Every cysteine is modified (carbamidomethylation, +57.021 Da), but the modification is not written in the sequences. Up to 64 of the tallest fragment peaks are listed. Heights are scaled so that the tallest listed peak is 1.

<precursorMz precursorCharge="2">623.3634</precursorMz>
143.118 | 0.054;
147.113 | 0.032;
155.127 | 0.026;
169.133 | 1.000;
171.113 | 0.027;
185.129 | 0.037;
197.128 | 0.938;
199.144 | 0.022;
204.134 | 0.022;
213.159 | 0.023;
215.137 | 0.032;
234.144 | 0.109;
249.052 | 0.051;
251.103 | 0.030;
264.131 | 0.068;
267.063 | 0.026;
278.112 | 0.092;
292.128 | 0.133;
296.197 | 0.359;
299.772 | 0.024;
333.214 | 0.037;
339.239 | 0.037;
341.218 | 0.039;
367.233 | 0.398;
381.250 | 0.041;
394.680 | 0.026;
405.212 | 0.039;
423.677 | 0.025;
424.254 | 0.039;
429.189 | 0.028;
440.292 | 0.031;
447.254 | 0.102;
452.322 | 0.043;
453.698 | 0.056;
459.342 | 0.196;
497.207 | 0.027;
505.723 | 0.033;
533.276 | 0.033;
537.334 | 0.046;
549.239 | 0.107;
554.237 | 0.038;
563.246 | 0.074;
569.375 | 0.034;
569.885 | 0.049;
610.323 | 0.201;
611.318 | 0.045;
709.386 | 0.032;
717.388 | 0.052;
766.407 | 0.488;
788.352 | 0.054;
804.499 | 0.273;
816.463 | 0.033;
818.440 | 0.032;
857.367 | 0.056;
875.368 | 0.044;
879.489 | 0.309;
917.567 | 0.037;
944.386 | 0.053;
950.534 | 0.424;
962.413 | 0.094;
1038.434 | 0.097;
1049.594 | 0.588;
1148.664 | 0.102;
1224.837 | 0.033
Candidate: PVVALGVYNVSK (99%)
Modifications: none
Molecular formula: C58H96N14O16
Intensity explained: 71%
Bond coverage: 11 of 11
Source protein: Dehydrogenase/reductase SDR family member 2, mitochondrial (DHRS2, Q13268)
Protein positions: 178-189
Taxon: Homo sapiens
Residues the ladder does not order: none
Peak annotations: [(143.12, "int(VA-CO)"), (147.11, "y(1)"), (169.13, "a(2)"), (171.11, "int(VA)"), (185.13, "int(AL)"), (197.13, "b(2)"), (199.14, "int(VV)"), (234.14, "y(2)"), (278.11, "int(YN)"), (296.20, "b(3)"), (333.21, "y(3)"), (339.24, "a(4)"), (341.22, "int(VALG)"), (367.23, "b(4)"), (447.25, "y(4)"), (537.33, "b(6)"), (610.32, "y(5)"), (709.39, "y(6)"), (766.41, "y(7)"), (879.49, "y(8)"), (950.53, "y(9)"), (1049.59, "y(10)"), (1148.66, "y(11)")]

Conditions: Species of origin: Homo sapiens. The sample: strain: U2OS; material: whole cell lysate; method: SILAC (light vs heavy arginine), Q Exactive Top10 DDA. Fragmentation was carried out by HCD.